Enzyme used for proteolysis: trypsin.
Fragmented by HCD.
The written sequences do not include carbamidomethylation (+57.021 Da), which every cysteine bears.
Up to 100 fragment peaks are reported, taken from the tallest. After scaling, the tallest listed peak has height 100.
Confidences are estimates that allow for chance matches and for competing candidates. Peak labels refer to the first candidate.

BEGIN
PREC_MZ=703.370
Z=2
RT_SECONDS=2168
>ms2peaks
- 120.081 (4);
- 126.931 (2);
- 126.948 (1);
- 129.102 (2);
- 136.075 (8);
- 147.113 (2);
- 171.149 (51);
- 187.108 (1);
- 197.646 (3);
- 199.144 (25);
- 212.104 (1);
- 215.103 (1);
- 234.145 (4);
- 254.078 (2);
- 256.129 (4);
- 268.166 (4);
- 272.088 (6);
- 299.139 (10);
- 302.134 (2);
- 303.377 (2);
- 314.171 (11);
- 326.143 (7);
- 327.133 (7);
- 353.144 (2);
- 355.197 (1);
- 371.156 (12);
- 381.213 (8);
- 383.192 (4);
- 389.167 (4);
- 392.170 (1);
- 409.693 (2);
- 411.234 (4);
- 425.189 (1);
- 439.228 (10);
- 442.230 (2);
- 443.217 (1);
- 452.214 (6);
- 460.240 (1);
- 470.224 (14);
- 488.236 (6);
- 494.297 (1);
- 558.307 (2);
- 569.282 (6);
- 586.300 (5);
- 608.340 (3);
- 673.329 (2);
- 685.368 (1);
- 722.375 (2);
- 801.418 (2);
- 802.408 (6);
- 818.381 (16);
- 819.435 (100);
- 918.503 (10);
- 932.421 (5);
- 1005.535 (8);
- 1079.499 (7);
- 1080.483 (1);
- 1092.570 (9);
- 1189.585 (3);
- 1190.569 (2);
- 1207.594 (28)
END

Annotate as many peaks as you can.
147.113  y1 +K
234.145  y2 +S
381.213  y3 +F
494.297  y4 +L
608.340  y5 +N
722.375  y6 +N
819.435  y7 +P
918.503  y8 +V
1005.535  y9 +S
1092.570  y10 +S
1207.594  y11 +D
199.144  b2 +VV
314.171  b3 +D
488.236  b5 +SS
129.102  y1-H2O
801.418  y7-H2O
802.408  y7-NH3
1189.585  y11-H2O
1190.569  y11-NH3
383.192  b4-H2O
470.224  b5-H2O
171.149  a2
460.240  a5
187.108  internal SV
212.104  internal PN
215.103  internal VD
302.134  internal VDS
326.143  internal PNN
389.167  internal VDSS
439.228  internal PNNL
586.300  internal PNNLF
673.329  internal PNNLFS
120.081  Imm-F

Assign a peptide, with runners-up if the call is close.
1) VVDSSVPNNLFSK | 99%

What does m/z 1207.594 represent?
m/z 1207.594 is assigned as y11, that is, the last 11 residues (DSSVPNNLFSK), charge 1+.

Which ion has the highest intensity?
m/z 819.435: y7, the last 7 residues (PNNLFSK), charge 1+.

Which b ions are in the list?
b2, b3 and b5.

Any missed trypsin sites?
Count: 0.